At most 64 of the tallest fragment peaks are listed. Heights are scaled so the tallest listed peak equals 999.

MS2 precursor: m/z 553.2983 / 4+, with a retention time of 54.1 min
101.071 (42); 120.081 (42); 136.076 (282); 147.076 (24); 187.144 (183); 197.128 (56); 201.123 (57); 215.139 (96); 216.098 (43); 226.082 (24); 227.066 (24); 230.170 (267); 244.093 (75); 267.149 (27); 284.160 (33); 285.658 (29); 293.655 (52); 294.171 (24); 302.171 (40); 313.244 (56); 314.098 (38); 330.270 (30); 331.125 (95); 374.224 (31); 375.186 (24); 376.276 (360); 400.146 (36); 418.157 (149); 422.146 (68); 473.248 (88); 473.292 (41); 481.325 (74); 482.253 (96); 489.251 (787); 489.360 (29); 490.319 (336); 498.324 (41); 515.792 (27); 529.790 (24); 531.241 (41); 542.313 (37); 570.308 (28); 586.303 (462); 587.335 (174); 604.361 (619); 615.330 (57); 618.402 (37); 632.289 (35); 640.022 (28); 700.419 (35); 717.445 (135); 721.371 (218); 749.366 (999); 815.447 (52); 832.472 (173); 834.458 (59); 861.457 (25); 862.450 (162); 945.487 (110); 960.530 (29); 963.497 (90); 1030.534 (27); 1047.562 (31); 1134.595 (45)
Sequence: (+229.16)-SGN(+0.98)PYITLSSQDINNK(+229.16) (confidence 99%)
Precursor error: +0.4 ppm; Matched intensity: 85%; Bond coverage: 14 of 15; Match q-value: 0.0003; Protein: Alpha-actinin-3 (Actn3, O88990); Residues: 601-616; Species: Mus musculus; Measured neutral mass: 2209.164 Da; Stretches of unproven order: S1-G2
Fragment annotation:
imm. Q: 101.071
imm. Y: 136.076
internal IT-CO: 187.144
internal IT-H2O: 197.128
internal LS: 201.123
internal IT: 215.139
internal SQ: 216.098
cleaved tag: 230.170
internal QD: 244.093
internal TLS-H2O: 284.160
y3-NH3^2: 294.171
internal TLS: 302.171
internal SQD: 331.125
b2: 374.224
y1: 376.276
internal SSQD: 418.157
y2-NH3: 473.292
b3: 489.251
y2: 490.319
b4: 586.303
y3-NH3: 587.335
y3: 604.361
y4-NH3: 700.419
y4: 717.445
a5: 721.371
b5: 749.366
y5-NH3: 815.447
y5: 832.472
a6: 834.458
b6: 862.450
b7-H2O: 945.487
y6: 960.530
b7: 963.497
y7-NH3: 1030.534
y7: 1047.562
y8: 1134.595

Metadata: Sampled organism(s): Mus musculus. For digestion, trypsin was used. Measurements were performed with Orbitrap Fusion Lumos as the instrument.